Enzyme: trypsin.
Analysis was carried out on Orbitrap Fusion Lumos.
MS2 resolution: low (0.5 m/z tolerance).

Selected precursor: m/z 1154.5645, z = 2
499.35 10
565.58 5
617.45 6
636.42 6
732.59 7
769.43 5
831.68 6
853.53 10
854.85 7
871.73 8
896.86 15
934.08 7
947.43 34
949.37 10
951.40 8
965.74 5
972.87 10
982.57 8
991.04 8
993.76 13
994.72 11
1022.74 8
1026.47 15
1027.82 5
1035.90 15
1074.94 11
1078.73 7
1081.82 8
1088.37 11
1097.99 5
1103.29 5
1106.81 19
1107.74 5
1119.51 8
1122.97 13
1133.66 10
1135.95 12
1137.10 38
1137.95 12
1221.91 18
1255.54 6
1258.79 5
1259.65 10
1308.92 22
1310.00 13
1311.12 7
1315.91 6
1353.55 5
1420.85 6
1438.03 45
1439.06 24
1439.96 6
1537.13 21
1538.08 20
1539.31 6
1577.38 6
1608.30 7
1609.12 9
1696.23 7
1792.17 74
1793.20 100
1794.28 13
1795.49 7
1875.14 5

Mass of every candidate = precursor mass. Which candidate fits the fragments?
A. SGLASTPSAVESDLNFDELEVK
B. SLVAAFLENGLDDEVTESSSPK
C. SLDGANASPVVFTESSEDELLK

Candidate A. b and y ion matches: 14 for A, 3 for B and 2 for C.

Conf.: almost certain, 99%
Ions assigned:
  1792.17 y16
  1438.03 y12
  947.43 y17++
  1439.06 y12 iso1
  1308.92 y11
  1537.13 y13
  1538.08 y13 iso1
  1106.81 y9
  1221.91 y10
  896.86 y16++
  1026.47 y19++
  1310.00 y11 iso1
  993.76 y8
  871.73 b10
  732.59 y6
  1420.85 y12-NH3
  1315.91 b14
  1107.74 y9 iso1
  1875.14 y17-H2O